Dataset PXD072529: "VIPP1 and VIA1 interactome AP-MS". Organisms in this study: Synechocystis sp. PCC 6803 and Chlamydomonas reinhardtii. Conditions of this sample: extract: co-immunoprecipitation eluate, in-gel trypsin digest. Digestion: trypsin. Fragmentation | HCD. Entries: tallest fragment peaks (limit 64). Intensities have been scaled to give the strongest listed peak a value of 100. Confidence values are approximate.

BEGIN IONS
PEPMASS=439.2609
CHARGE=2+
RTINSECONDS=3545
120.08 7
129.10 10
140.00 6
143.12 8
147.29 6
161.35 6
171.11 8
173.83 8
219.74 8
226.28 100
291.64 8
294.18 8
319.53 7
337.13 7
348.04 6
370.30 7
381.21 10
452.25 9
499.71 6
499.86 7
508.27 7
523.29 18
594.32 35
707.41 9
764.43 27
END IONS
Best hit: LGIAAASFK
Certainty: very high
Other possibilities: none
Backbone bonds with an ion: 7 of 8 | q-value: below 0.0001
Fragment assignments:
120.08: immonium F
129.10: y1-18
143.12: a2
171.11: b2
294.18: y2
381.21: y3
452.25: y4
523.29: y5
594.32: y6
707.41: y7
764.43: y8